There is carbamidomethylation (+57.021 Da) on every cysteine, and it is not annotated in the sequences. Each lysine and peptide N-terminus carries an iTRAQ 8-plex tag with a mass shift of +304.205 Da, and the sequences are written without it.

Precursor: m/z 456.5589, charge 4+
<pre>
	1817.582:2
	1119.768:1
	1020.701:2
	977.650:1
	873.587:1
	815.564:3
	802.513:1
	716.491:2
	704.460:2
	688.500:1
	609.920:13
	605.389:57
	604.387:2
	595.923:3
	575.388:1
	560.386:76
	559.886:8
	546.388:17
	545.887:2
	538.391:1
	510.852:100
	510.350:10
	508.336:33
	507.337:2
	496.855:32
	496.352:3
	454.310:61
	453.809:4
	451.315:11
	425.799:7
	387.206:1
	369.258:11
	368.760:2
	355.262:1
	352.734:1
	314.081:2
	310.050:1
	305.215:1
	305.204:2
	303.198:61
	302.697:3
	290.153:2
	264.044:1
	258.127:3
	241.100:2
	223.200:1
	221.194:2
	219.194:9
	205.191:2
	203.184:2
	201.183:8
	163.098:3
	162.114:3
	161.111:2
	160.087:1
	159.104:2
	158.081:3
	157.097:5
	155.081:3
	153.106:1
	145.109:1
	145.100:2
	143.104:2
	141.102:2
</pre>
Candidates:
1) KLGLVVPGK: confident
PTMs: only the fixed ones | Elemental formula: C64[13C]21H151N20[15N]3O19 | Precursor mass error: -5.9 ppm | Matched intensity: 72% | Bond coverage: 8 of 8
Peak assignments:
int(PG)	155.08
y3++	303.20
tag ion	305.22
y4++	352.73
b1++	369.26
b2++	425.80
y1	451.32
b3++	454.31
y2	508.34
b4++	510.85
b5++	560.39
y3	605.39
b6++	609.92
y4	704.46
b4	1020.70
b5	1119.77

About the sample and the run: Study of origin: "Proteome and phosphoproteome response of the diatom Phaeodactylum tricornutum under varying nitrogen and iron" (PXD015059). The sample is from Phaeodactylum tricornutum. Experimental condition: material: cells; fraction: fraction 3. Source instrument: LTQ Orbitrap Velos.